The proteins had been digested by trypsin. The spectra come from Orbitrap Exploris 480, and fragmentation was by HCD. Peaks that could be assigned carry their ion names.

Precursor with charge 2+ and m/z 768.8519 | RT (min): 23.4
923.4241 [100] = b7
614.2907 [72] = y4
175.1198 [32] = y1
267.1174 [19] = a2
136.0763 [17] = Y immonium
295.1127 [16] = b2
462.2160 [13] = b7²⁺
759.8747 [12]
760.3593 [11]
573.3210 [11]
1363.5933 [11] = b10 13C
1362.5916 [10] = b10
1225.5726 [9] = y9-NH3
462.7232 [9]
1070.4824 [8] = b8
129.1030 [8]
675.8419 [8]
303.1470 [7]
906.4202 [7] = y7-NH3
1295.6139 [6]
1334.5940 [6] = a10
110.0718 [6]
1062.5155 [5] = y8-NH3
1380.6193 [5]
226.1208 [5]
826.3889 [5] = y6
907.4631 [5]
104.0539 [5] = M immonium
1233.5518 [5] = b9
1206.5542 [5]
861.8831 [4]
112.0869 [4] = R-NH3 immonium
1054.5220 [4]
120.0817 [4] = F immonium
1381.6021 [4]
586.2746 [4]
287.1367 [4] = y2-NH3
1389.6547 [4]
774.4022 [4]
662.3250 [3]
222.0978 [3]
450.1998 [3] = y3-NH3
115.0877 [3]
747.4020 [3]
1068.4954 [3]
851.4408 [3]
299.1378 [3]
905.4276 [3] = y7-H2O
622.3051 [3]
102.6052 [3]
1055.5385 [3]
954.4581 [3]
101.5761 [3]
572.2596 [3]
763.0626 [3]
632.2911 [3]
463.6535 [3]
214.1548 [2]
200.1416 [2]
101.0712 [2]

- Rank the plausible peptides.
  {"MYYRPPDFYER": 0.99}